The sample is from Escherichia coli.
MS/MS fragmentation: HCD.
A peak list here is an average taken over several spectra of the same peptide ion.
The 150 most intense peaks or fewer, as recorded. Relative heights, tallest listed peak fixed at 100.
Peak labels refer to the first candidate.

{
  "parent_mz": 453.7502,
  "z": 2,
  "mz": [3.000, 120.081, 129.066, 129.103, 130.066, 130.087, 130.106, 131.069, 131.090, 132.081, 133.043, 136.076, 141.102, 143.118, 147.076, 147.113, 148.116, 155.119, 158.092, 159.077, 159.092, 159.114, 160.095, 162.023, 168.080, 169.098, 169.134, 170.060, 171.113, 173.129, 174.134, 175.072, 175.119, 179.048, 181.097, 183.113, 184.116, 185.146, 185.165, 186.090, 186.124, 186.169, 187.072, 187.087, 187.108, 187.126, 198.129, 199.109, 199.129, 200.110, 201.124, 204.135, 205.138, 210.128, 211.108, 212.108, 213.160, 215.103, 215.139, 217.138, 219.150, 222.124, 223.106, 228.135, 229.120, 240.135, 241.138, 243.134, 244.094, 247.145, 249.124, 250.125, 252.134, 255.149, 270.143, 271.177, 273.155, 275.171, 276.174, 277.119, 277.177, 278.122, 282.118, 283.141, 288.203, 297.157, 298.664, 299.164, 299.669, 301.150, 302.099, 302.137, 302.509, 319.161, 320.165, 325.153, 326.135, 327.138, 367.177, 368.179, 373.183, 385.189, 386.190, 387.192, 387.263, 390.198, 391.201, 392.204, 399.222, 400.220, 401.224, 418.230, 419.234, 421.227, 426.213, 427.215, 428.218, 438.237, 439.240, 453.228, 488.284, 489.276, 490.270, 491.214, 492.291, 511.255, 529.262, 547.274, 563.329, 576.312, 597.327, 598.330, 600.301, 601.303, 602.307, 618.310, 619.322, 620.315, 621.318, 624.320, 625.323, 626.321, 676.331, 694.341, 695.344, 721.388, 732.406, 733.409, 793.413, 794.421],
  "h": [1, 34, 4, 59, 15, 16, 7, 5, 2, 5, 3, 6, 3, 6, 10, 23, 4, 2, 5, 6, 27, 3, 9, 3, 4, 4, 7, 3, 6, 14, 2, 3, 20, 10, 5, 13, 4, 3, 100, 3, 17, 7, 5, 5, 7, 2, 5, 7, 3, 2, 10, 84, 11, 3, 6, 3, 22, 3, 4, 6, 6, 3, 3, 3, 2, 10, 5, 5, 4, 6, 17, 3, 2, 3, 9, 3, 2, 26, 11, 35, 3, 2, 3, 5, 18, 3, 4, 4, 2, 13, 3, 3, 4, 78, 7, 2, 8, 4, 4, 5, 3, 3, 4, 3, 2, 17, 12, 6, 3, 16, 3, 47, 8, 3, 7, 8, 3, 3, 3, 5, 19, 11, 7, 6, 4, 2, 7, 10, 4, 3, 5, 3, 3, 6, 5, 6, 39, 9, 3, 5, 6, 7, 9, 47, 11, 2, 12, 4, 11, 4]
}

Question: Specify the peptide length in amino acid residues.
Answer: 8 residues long.

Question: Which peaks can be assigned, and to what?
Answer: 120.08 is immonium F; 129.10 is y1-H2O; 130.09 is y1-NH3; 130.11 is y1-H2O isotope; 131.09 is y1-NH3 isotope; 147.11 is y1; 148.12 is y1 isotope; 185.17 is a2; 186.12 is y2-H2O; 186.17 is a2 isotope; 187.11 is y2-NH3; 201.12 is int(EV-CO); 204.14 is y2; 205.14 is y2 isotope; 211.11 is int(EV-H2O); 213.16 is b2; 215.10 is int(VN[Deamidated]); 219.15 is int(VF-CO); 229.12 is int(EV); 247.15 is int(VF); 249.12 is int(FE-CO); 250.13 is int(FE-CO) isotope; 277.12 is int(FE); 278.12 is int(FE) isotope; 301.15 is y3-H2O; 302.14 is y3-NH3; 319.16 is y3; 320.17 is y3 isotope; 400.22 is y4-H2O; 401.22 is y4-H2O isotope; 418.23 is y4; 419.23 is y4 isotope; 489.28 is b4; 491.21 is int(FEVN[Deamidated]); 529.26 is y5-H2O; 547.27 is y5; 676.33 is y6-H2O; 694.34 is y6; 695.34 is y6 isotope; 793.41 is y7; 794.42 is y7 isotope

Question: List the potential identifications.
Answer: IVFEVN[Deamidated]GK, 0.99

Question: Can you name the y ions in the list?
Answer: y1, y2, y3, y4, y5, y6 and y7.